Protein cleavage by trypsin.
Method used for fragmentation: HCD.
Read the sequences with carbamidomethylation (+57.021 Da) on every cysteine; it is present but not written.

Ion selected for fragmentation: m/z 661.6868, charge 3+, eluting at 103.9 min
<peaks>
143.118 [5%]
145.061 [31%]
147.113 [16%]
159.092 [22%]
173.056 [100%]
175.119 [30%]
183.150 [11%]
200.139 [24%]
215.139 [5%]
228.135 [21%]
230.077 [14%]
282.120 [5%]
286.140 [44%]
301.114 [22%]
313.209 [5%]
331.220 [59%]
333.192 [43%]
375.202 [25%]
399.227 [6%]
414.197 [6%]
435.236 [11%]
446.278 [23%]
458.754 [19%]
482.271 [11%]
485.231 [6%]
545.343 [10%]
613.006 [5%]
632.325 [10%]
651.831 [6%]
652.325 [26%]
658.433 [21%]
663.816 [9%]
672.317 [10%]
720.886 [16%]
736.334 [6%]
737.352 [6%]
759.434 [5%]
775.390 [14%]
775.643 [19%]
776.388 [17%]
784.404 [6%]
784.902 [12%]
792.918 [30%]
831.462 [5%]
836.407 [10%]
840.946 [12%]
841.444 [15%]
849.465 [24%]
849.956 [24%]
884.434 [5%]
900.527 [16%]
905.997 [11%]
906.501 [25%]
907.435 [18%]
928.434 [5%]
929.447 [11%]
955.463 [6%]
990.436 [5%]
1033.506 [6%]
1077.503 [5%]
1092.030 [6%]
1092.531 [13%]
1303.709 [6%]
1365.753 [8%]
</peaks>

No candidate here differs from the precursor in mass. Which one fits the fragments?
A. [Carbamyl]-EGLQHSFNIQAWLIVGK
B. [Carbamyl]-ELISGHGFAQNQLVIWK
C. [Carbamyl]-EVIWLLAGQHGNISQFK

B; [Carbamyl]-ELISGHGFAQNQLVIWK. b and y ions matched in the spectrum: 4 for A, 17 for B and 3 for C.

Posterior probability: 99%
Annotated peaks:
145.06,a1
147.11,y1
159.09,immonium W
173.06,b1
282.12,int. SGH
286.14,b2
333.19,y2
399.23,b3
446.28,y3
545.34,y4
658.43,y5
720.89,y12^2+
737.35,b7
784.40,y14-NH3^2+
792.92,y14^2+
840.95,y15-NH3^2+
841.44,y15-NH3^2+ 13C
849.47,y15^2+
884.43,b8
900.53,y7
906.00,y16^2+
955.46,b9
1303.71,y11